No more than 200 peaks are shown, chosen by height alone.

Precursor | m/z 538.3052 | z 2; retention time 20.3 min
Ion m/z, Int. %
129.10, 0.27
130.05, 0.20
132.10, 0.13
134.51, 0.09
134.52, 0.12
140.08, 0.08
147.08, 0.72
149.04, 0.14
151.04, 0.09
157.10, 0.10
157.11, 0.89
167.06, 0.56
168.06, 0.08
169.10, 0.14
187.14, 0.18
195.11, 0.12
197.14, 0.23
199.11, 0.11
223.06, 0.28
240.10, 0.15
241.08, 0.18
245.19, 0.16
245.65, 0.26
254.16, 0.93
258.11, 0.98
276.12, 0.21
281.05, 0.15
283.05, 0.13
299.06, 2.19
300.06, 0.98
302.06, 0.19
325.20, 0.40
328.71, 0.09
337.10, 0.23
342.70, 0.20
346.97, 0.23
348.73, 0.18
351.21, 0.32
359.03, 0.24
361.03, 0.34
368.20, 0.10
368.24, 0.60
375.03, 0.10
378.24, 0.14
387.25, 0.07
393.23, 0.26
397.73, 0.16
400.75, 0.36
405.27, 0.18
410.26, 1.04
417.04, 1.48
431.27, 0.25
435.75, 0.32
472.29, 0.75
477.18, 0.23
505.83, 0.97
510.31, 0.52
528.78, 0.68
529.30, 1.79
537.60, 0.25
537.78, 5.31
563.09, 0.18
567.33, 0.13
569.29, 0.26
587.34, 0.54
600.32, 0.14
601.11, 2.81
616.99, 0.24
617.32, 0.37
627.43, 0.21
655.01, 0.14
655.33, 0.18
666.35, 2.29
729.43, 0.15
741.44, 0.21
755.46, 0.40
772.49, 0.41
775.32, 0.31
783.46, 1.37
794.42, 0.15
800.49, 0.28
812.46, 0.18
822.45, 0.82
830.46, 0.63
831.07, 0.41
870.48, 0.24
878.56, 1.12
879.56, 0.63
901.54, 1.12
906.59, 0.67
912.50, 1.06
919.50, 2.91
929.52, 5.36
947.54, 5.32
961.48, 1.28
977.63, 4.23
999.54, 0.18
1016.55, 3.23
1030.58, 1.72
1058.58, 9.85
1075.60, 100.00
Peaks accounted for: 147.08 y1 +Q, 276.12 y2 +E, 569.29 y5 +PPV, 666.35 y6 +P, 822.45 y7 +R, 919.50 y8 +P, 254.16 b2 +RP, 410.26 b3 +R, 351.21 b6++ +PPP, 800.49 b7 +V, 400.75 b7++, 929.52 b8 +E, 130.05 y1-NH3, 258.11 y2-H2O, 393.23 b3-NH3, 245.65 b4-NH3++, 587.34 b5-NH3, 342.70 b6-NH3++, 783.46 b7-NH3, 912.50 b8-NH3, 772.49 a7, 901.54 a8, 529.30 parent-H2O++, 1075.60 parent
Proposed peptide: RPRPPPVEQ
Match probability: 90%
Other candidates: none close
PTMs: none | Formula: C47H78N16O13 | Error: +2.2 ppm | Bond coverage: 7 of 8 | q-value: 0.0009 | Protein match: Fas-activated serine/threonine kinase (FASTK, Q14296) | Measured neutral mass: 1074.596 Da

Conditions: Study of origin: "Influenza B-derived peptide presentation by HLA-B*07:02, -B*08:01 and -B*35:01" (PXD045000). The sample was prepared from Homo sapiens. The sample: strain: C1R.B*07:02; material: B-lymphoblastoid cells; genotype: transfected with HLA-B*07:02; treatment: uninfected; extract: HLA class I peptides immunopurified with W6/32 antibody; fraction: pool 6. No protease was added before measurement. Tandem mass spectra were obtained on Q Exactive.